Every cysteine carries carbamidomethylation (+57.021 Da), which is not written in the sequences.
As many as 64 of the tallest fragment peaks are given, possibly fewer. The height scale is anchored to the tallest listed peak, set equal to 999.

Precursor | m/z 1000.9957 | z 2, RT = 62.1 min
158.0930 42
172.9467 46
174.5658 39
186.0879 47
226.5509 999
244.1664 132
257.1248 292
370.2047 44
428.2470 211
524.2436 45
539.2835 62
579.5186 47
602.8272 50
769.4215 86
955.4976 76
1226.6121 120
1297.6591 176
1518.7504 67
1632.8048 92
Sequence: AGQINGYAGDVWNVQPSPK
Certainty: 90%
Modified residues: none; Intensity explained: 50%; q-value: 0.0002; From protein: Formate dehydrogenase (FOMPIDRAFT_1039841, S8G416); Residues: 271-289; Neutral mass: 1999.977 Da
Explained peaks:
158.0930 → internal GQ-CO
186.0879 → internal GQ
244.1664 → y2
257.1248 → b3
370.2047 → b4
428.2470 → y4
524.2436 → b6-NH3
539.2835 → y5-NH3
769.4215 → y7
955.4976 → y8
1226.6121 → y11
1297.6591 → y12

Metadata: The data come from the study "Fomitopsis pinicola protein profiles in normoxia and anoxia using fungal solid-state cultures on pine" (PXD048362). Sample from Fomitopsis pinicola. The proteins had been digested by trypsin. The data come from Orbitrap Exploris 480.